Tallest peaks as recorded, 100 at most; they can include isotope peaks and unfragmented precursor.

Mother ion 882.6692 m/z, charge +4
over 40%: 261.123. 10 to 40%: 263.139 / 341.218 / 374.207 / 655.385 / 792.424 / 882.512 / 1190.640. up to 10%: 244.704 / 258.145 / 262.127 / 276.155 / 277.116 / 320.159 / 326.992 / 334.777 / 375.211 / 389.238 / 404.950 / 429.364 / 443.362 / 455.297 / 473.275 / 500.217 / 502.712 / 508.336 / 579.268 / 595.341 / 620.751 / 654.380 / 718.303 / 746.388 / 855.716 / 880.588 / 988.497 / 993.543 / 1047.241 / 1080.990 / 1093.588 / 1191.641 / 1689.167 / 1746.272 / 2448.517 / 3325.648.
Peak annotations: y2+ +EK = 276.155, y3+ +I = 389.238, y6+ +FQQ = 792.424, y9+ +TSL = 1093.588, y10+ +P = 1190.640, b2+ +PY = 261.123, b3+ +L = 374.207, b4+ +V = 473.275, b6+ +C(+57.02)L = 746.388, y2-H2O+ = 258.145, b19-NH3++ = 1080.990, b2+ 13C = 262.127, b3+ 13C = 375.211, y10+ 13C = 1191.641
Peptide matches:
1. PYLVC(+57.02)LHSSPITC(+57.02)SSHSHNC(+57.02)PTSLFQQIEK | 90%
Modifications: carbamidomethylation on C5, carbamidomethylation on C13 and carbamidomethylation on C20
Elemental formula: C152H235N43O48S3
Theoretical neutral mass: 3526.6432 Da
Precursor error: +1.3 ppm
Share of listed intensity explained: 54%
Cleavages seen: 9 of 29
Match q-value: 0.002

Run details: Cleaved with trypsin. The spectra were recorded on Q Exactive.